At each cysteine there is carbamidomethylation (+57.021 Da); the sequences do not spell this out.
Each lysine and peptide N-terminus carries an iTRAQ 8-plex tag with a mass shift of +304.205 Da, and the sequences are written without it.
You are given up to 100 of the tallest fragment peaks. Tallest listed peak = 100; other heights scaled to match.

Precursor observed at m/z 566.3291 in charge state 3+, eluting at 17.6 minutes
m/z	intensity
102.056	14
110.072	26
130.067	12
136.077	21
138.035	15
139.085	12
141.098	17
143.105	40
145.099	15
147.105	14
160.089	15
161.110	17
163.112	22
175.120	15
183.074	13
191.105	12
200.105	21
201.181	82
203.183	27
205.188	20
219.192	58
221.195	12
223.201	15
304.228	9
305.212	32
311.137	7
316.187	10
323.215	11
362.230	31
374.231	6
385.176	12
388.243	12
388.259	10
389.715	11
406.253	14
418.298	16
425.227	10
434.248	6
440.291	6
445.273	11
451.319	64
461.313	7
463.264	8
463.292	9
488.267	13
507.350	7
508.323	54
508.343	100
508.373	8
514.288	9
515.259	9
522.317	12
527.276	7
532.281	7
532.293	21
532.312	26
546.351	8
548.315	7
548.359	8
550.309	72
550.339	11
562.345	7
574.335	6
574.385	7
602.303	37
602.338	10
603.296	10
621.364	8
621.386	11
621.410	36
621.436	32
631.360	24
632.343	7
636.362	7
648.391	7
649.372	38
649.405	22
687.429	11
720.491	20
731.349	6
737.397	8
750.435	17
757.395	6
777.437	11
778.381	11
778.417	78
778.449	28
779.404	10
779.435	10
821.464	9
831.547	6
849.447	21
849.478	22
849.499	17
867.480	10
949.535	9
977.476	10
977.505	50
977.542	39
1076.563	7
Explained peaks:
451.319,y1 +K
508.343,y2 +G
621.436,y3 +L
720.491,y4 +V
574.335,y8²⁺
362.230,b1 +G
463.292,b2 +T
550.309,b3 +S
649.372,b4 +V
778.417,b5 +E
849.447,b6 +A
977.505,b7 +Q
1076.563,b8 +V
831.547,y5-NH3
445.273,b2-H2O
532.312,b3-H2O
631.360,b4-H2O
522.317,a3
621.386,a4
821.464,a6
102.056,Imm-E
305.212,tag ion
Putative peptide: GTSVEAQVLGK
Confidence: 0.99
Monoisotopic mass: 1695.9981 Da; Bond coverage: 10 of 10; Residues whose order the peaks leave open: none

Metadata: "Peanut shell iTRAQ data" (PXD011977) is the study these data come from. The specimen is from Arachis hypogaea. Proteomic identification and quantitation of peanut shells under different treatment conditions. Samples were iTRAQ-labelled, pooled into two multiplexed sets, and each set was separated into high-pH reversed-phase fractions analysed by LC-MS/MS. Recorded for this sample: run type: fraction series; material: shell; extract: high-pH reversed-phase peptide fraction; itraq channels: mixed treatment conditions. Protease for the digest: trypsin. The instrument was TripleTOF 5600.